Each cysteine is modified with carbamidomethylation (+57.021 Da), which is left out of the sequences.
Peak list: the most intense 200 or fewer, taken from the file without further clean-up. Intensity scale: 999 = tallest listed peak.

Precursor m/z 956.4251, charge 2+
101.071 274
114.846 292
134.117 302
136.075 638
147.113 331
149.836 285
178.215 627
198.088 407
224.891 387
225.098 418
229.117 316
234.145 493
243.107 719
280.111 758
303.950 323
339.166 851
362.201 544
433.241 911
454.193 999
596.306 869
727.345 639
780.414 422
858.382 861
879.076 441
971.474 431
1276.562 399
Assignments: 147.11 = y1 +K | 234.15 = y2 +S | 362.20 = y3 +Q | 433.24 = y4 +A | 596.31 = y5 +Y | 727.35 = y6 +M | 858.38 = y7 +M | 971.47 = y8 +L | 243.11 = b2 +QN | 225.10 = b2-H2O | 339.17 = b3-NH3 | 454.19 = b4-NH3 | 101.07 = a1 | 229.12 = int(LD) | 136.08 = imm. Y
Best candidate: QNLDYCFLMMYAQSK
Assignment confidence: 99%
Modified residues: only the fixed ones
Formula: C84H126N20O25S3
Monoisotopic mass: 1910.8365 Da
Explained intensity: 67%
Bonds covered: 9 of 14
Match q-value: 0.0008

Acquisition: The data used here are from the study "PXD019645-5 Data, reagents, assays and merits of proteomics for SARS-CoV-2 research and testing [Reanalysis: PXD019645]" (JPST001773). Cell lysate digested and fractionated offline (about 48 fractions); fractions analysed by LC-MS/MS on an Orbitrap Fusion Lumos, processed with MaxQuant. For digestion, trypsin was used. MS/MS acquired on Orbitrap Fusion Lumos.